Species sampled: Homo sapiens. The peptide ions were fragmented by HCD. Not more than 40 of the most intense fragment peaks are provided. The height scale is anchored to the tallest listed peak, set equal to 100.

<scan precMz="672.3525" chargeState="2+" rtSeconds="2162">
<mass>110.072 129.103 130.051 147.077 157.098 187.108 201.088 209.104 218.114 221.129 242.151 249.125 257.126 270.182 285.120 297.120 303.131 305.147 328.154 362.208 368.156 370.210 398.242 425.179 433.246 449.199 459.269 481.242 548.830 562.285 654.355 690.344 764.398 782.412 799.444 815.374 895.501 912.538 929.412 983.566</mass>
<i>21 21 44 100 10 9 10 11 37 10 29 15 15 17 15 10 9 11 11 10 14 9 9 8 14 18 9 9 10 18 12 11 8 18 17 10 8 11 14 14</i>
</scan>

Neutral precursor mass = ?
Using (m/z − 1.00728) × 2, the mass is 1342.690 Da.

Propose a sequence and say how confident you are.
* GVLQQGAGALGSSAQ	near certain, 99%

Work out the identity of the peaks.
a2 129.103 | y1-NH3 130.051 | y1 147.077 | b2 157.098 | y2-NH3 201.088 | y2 218.114 | internal-LQ 242.151 | internal-QQ 257.126 | b3 270.182 | internal-GSSA 303.131 | y3 305.147 | internal-LQQ 370.210 | b4 398.242 | y5 449.199 | y6 562.285 | b7 654.355 | y8 690.344 | b9 782.412 | b10 895.501